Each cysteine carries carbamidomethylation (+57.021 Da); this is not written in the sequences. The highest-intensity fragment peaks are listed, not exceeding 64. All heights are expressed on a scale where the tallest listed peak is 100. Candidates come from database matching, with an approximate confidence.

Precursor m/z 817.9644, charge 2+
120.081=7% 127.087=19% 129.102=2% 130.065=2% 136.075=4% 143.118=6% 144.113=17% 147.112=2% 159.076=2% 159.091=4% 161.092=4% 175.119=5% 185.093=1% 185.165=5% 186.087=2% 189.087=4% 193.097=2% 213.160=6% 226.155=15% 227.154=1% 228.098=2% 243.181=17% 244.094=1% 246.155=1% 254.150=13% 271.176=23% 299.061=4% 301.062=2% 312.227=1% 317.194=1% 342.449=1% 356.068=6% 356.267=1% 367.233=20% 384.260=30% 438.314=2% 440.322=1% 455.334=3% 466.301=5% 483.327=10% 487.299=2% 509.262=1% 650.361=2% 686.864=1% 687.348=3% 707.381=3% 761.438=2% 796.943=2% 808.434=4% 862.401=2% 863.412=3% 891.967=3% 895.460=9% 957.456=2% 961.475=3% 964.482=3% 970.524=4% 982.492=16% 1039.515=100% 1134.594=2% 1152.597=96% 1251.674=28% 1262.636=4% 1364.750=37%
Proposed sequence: K(+43.01)VLVIGSSTGYGLAAR, probability 90%
Chemical formula: C72H123N21O22
Calculated monoisotopic mass: 1633.9152 Da
Precursor error: -0.6 ppm
Explained intensity: 81%
Backbone bonds with an ion: 13 of 15
Observed mass: 1633.914 Da
Order taken from the database: K1-V2, G12-L13
Annotation: 1039.515 = y11 | 1152.597 = y12 | 1364.750 = y14 | 384.260 = b3 | 1251.674 = y13 | 271.176 = b2 | 367.233 = b3-NH3 | 243.181 = a2 | 144.113 = a1 | 982.492 = y10 | 254.150 = b2-NH3 | 483.327 = b4 | 895.460 = y9 | 213.160 = internal-VL | 175.119 = y1 | 466.301 = b4-NH3 | 185.165 = internal-VL-CO | 189.087 = internal-ST | 161.092 = internal-ST-CO | 136.075 = imm Y | 808.434 = y8 | 964.482 = y10-H2O | 707.381 = y7 | 455.334 = a4 | 487.299 = y5 | 1134.594 = y12-H2O | 650.361 = y6 | 159.076 = internal-TG | 317.194 = y3 | 312.227 = internal-VLV | 356.267 = a3 | 246.155 = y2

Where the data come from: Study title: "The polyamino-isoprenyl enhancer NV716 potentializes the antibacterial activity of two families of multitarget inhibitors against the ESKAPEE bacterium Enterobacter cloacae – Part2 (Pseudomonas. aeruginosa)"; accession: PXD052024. Biological source: Pseudomonas aeruginosa BWHPSA046. Recorded for this sample: strain: PAO1; material: total cell lysate; extract: streptavidin enrichment of desthiobiotin-clicked proteins. enzyme=trypsin. Recorded on Q Exactive Plus. These are deconvoluted peaks, so an ion of higher charge, the precursor included, can appear at its 1+ m/z.